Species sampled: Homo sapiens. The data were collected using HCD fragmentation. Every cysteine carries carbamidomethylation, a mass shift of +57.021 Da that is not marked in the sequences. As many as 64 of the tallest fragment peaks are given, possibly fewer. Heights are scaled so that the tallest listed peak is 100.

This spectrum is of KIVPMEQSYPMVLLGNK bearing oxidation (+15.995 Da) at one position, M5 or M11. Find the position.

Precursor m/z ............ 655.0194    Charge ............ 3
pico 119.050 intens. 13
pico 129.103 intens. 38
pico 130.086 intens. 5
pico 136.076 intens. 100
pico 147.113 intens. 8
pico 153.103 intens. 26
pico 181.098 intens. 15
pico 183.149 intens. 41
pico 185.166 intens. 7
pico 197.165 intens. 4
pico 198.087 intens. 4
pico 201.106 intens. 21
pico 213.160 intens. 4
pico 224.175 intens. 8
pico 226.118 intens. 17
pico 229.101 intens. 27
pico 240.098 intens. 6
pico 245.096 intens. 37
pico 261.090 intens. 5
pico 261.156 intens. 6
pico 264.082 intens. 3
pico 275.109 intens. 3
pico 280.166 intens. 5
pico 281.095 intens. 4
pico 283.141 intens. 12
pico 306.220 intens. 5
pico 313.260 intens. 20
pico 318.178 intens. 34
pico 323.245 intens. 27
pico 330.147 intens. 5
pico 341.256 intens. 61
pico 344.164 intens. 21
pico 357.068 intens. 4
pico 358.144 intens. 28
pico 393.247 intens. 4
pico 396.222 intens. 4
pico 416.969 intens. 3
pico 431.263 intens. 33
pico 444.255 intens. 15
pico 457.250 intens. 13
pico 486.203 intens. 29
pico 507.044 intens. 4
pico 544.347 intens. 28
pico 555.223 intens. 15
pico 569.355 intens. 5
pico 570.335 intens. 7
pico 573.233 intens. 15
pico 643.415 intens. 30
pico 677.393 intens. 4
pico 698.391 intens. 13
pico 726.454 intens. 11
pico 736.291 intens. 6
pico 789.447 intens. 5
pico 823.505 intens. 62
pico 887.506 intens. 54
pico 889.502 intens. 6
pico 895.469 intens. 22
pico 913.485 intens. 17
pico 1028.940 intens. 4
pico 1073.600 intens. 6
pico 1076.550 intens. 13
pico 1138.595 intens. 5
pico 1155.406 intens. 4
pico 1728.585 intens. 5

The answer is M11, corresponding to KIVPMEQSYPM[Oxidation]VLLGNK. Localization to M11 is in line with y8^2 at 444.255, y8 at 887.506 and b8 at 913.485; localization to M5 is not.

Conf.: firm
Assignments: 136.076 (imm. Y); 823.505 (y8-64); 341.256 (b3); 887.506 (y8); 129.103 (y1-18); 245.096 (PM[Oxidation] internal); 318.178 (y3); 431.263 (y4); 643.415 (y6); 486.203 (PMEQ internal); 358.144 (PME internal); 544.347 (y5); 323.245 (b3-18); 229.101 (PM internal); 895.469 (b8-18); 201.106 (PM-28 internal); 344.164 (PM[Oxidation]V internal); 313.260 (a3); 913.485 (b8); 573.233 (PMEQS internal); 444.255 (y8^2); 1076.550 (b9); 457.250 (b8^2); 698.391 (b6); 726.454 (y7-64); 147.113 (y1); 224.175 (b2-18); 570.335 (PM[Oxidation]VLL internal); 185.166 (IV-28 internal); 1073.600 (y10-64); 261.156 (y2); 261.090 (ME internal); 130.086 (y1-17); 569.355 (b5); 213.160 (IV internal)